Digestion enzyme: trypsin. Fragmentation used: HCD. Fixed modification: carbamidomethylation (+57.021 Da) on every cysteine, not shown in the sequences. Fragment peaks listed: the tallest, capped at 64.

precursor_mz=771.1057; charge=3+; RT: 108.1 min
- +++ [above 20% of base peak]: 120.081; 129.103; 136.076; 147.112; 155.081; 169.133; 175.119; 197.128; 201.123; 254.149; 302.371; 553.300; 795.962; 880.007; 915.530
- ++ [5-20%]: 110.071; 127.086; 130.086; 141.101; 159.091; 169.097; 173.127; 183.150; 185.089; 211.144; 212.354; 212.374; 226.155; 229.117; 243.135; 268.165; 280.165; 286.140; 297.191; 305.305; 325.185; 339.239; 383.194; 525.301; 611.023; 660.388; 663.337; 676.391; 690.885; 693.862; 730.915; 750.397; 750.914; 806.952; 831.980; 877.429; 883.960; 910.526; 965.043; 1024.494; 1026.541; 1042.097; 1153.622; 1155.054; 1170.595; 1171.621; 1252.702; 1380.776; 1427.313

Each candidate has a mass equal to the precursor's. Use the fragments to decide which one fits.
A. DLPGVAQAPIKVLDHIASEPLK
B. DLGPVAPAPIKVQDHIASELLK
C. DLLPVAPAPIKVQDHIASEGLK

Selected: B, DLGPVAPAPIKVQDHIASELLK. b and y ions matched: 9 for A, 17 for B and 4 for C.

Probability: 99%
Ions assigned: y(16)++ = 880.01, y(14)++ = 795.96, a(2) = 201.12, y(17)++ = 915.53, y(1)-H2O = 129.10, int. PV-CO = 169.13, int. PV = 197.13, b(6) = 553.30, y(1) = 147.11, int. GPV = 254.15, int. GP = 155.08, b(4) = 383.19, int. LGP = 268.17, int. PIK = 339.24, imm. H = 110.07, b(3) = 286.14, int. AP = 169.10, y(8) = 910.53, b(2) = 229.12, int. PI-CO = 183.15, y(20)++ = 1042.10, int. GPVA = 325.19, int. AP-CO = 141.10, y(6) = 660.39, y(12)++ = 690.89, b(20)++ = 1026.54, y(10) = 1153.62, a(6) = 525.30, int. GP-CO = 127.09, y(1)-NH3 = 130.09, int. PI = 211.14, y(18)++ = 965.04, y(12) = 1380.78, y(11) = 1252.70, int. EL = 243.14